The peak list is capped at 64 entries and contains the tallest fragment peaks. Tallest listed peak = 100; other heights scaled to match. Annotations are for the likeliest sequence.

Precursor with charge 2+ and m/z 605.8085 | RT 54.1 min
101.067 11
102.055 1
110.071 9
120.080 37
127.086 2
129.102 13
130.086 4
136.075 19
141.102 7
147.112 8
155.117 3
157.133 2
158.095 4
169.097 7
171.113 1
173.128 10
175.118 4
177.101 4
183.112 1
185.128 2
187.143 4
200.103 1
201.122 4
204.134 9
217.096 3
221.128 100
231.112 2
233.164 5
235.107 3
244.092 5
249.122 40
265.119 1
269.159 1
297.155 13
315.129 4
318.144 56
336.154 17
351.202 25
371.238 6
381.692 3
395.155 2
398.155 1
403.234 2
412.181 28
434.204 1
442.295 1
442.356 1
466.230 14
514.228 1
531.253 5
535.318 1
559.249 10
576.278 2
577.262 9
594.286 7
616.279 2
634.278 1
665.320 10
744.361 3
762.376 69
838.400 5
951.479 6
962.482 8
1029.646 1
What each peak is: [(147.112, "y1"), (204.134, "y2"), (351.202, "y3"), (466.230, "y4"), (594.286, "y5"), (665.320, "y6"), (762.376, "y7"), (381.692, "y7^2"), (249.122, "b2"), (336.154, "b3"), (129.102, "y1-H2O"), (130.086, "y1-NH3"), (576.278, "y5-H2O"), (577.262, "y5-NH3"), (744.361, "y7-H2O"), (231.112, "b2-H2O"), (318.144, "b3-H2O"), (221.128, "a2"), (141.102, "PA-CO internal"), (169.097, "PA internal"), (173.128, "SI-CO internal"), (183.112, "SI-H2O internal"), (200.103, "AQ internal"), (201.122, "SI internal"), (217.096, "FS-H2O internal"), (235.107, "FS internal"), (244.092, "QD internal"), (297.155, "PAQ internal"), (315.129, "AQD internal"), (412.181, "PAQD internal"), (559.249, "PAQDF internal"), (120.080, "imm. F")]
Matches:
- TFSIPAQDFGK | 99%
Modified residues: none
Chemical formula: C56H83N13O17
Theoretical neutral mass: 1209.6030 Da
Share of listed intensity explained: 81%
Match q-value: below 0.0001
Precursor neutral mass: 1209.602 Da
Residues whose order the peaks leave open: T1-F2

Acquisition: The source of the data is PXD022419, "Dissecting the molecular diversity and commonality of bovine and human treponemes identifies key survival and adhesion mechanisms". The sample: material: cell pellet. Protein cleavage by trypsin. Tandem mass spectra were obtained on Q Exactive.